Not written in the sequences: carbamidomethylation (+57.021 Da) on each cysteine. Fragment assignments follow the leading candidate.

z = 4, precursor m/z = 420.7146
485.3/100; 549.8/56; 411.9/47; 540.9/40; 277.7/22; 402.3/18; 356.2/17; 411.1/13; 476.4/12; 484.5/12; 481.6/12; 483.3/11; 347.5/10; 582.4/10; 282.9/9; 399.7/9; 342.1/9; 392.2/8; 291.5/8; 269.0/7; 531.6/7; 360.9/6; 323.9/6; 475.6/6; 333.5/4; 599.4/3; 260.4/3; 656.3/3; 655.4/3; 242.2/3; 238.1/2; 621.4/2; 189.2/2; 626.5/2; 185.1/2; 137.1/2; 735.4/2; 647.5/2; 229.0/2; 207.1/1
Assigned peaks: 621.4 = y5 | 735.4 = y6 +N | 485.3 = y8++ +SF | 323.9 = y8+++ | 549.8 = y9++ +E | 599.4 = y10++ +V | 656.3 = y11++ +N | 481.6 = y12+++ +M | 185.1 = b3++ +TK(+8.01)M | 483.3 = b4 +N | 242.2 = b4++ | 582.4 = b5 +V | 291.5 = b5++ | 356.2 = b6++ +E | 399.7 = b7++ +S | 476.4 = y8-H2O++ | 540.9 = y9-H2O++
Sequence: TK(+8.01)MNVESFNLDHTK(+8.01), near certain
Modifications: a heavy SILAC label on K2 and a heavy SILAC label on K14; Elemental formula: C59[13C]12H114N16[15N]4O24S; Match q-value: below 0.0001; Protein's organism: Staphylococcus aureus; Order not fixed by the main ion series: T1-K2, L10-K14

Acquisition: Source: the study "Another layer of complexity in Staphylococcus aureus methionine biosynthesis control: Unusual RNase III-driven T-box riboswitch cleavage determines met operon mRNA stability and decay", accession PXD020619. Species sampled: Staphylococcus aureus subsp. aureus str. Newman. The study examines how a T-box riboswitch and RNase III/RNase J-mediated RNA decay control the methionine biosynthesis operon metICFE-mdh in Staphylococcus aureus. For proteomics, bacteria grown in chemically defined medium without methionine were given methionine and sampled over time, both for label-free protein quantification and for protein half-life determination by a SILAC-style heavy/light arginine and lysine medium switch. Sample conditions: strain: Newman; material: cells; medium: chemically defined medium without methionine; treatment: methionine addition after methionine deprivation; dose: 10 mM methionine. Cleavage enzyme: trypsin. Fragment tolerance: 0.5 m/z.